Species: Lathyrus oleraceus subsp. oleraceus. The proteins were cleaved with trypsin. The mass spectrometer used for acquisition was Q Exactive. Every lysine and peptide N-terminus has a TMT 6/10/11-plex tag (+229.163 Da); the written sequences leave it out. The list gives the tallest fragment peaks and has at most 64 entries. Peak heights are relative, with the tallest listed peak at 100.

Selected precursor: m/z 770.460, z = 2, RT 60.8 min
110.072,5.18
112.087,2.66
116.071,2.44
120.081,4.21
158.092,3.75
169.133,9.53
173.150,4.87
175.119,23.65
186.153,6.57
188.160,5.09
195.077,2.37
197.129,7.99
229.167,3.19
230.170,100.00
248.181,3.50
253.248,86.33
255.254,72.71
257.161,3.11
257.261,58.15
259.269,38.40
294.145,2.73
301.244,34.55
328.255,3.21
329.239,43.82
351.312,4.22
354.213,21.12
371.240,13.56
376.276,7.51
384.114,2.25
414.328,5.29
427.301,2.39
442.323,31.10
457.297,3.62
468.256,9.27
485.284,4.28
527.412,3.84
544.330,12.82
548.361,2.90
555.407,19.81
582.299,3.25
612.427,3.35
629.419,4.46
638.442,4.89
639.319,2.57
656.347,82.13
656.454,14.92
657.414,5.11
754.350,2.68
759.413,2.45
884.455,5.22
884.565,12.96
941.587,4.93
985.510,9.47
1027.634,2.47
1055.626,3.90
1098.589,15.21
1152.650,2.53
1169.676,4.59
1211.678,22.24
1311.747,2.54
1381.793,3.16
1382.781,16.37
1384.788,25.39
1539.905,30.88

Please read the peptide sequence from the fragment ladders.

Precursor m/z = 770.460, charge = 2+, neutral mass = 1538.905 Da.

Starting from water plus a proton (19.018), the y series reads from the C-terminus:
y1 175.119: +156.101 = R
y3 371.240: +196.121 = a gap, perhaps P + V
y4 485.284: +114.044 = N
y6 656.347: +171.063 = a gap, perhaps G + N
y8 884.455: +228.108 = a gap, perhaps D + L/I, or E + V, or M + P
y9 985.510: +101.055 = T
y10 1098.589: +113.079 = L/I
y11 1211.678: +113.089 = L/I
How far from the last y ion to MH+? 328.23 = V with the terminal +229.16

b ladder, starting at 1.007 for a proton, read from the N-terminus:
b1 329.239: +328.232 = V with the terminal +229.16
b2 442.323: +113.084 = L/I
b3 555.407: +113.084 = L/I
b4 656.454: +101.047 = T
b6 884.565: +228.111 = a gap, perhaps D + L/I, or E + V, or M + P
b7 941.587: +57.022 = G
b8 1055.626: +114.039 = N
b9 1169.676: +114.050 = N
Mass difference, last b ion to MH+ minus H2O: 352.23 = an unread stretch

Together the steps give VLLT<gap 228.111>GNN<gap 196.121>R, with each open stretch written as its mass. Mass does not tell L from I, so L stands for either.

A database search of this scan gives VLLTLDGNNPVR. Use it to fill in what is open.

LD weighs 228.111, for the gap of 228.111.
PV weighs 196.121, for the gap of 196.121.
Whole peptide: calculated 1538.898 Da, measured 1538.905.

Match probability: 99%
Assigned peaks:
175.12	y1
371.24	y3
485.28	y4
656.35	y6
884.46	y8
985.51	y9
1098.59	y10
1211.68	y11
329.24	b1
442.32	b2
555.41	b3
656.45	b4
884.57	b6
941.59	b7
1055.63	b8
1169.68	b9
158.09	y1-NH3
257.16	y2-NH3
354.21	y3-NH3
468.26	y4-NH3
582.30	y5-NH3
639.32	y6-NH3
754.35	y7-NH3
638.44	b4-H2O
1152.65	b9-NH3
301.24	a1
414.33	a2
527.41	a3
1027.63	a8
1539.91	precursor
169.13	int(PV-CO)
197.13	int(PV)
112.09	imm. R-NH3
230.17	tag ion